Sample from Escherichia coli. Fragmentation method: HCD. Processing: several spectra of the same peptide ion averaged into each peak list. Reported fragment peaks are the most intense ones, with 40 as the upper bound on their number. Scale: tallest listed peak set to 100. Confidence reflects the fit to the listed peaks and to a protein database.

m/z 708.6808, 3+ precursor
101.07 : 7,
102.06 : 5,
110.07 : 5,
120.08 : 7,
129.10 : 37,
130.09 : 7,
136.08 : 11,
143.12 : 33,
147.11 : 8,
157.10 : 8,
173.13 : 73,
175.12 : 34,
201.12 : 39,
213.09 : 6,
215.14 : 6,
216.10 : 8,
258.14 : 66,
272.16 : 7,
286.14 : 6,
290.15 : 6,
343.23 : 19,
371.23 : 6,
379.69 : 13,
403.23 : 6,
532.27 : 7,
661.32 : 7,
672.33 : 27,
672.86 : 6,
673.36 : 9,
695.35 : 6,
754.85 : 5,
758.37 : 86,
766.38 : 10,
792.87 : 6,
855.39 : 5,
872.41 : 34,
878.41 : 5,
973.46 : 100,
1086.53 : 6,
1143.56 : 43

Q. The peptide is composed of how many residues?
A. Peptide length = 18 residues.

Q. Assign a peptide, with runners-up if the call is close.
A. M(+15.99)YDNLKSLGITNPEEIDR [almost certain, 99%]

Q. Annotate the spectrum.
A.
175.12  y1
290.15  y2
403.23  y3
532.27  y4
661.32  y5
758.37  y6
379.69  y6²⁺
872.41  y7
973.46  y8
1086.53  y9
1143.56  y10
855.39  y7-NH3
173.13  internal SL-CO
201.12  internal SL
215.14  internal IT
216.10  internal TN
258.14  internal SLG
272.16  internal GIT
371.23  internal SLGI
102.06  imm E
136.08  imm Y

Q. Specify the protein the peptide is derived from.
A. UPF0325 protein YaeH (yaeH, P62768), residues 1 to 18.

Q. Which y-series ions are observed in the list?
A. y1, y2, y3, y4, y5, y6, y7, y8, y9 and y10.

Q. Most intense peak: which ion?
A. Ion y8 is the peak at m/z 973.46: the last 8 residues (TNPEEIDR), charge 1+.

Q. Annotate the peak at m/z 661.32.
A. The ion y5 accounts for m/z 661.32: the last 5 residues (EEIDR), charge 1+.